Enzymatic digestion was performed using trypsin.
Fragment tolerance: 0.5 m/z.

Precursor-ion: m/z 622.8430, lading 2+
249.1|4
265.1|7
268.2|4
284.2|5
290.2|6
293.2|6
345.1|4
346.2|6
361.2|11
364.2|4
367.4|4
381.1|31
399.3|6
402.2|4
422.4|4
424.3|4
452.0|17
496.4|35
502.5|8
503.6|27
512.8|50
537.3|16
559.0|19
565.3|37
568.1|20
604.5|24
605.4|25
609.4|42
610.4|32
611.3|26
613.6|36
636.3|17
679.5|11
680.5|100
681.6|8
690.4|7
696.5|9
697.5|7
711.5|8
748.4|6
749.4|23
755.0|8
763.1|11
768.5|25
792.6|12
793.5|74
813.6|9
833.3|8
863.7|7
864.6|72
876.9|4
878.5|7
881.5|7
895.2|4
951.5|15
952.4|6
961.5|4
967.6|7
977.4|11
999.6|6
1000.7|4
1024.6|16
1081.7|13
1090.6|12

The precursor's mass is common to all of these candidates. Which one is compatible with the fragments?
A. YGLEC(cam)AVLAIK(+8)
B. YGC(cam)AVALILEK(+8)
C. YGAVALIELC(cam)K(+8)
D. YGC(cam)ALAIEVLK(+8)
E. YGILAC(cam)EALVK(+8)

Option D. The b and y ions that match come to 8 for A, 10 for B, 4 for C, 18 for D and 9 for E.

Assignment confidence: confident
Fragment annotation: 268.2 y2, 367.4 y3, 381.1 b3, 496.4 y4, 512.8 y9²⁺, 537.3 a5, 565.3 b5, 609.4 y5, 613.6 precursor-H2O²⁺, 636.3 b6, 680.5 y6, 681.6 y6 M+1, 749.4 b7, 793.5 y7, 864.6 y8, 878.5 b8, 977.4 b9, 1024.6 y9, 1081.7 y10, 1090.6 b10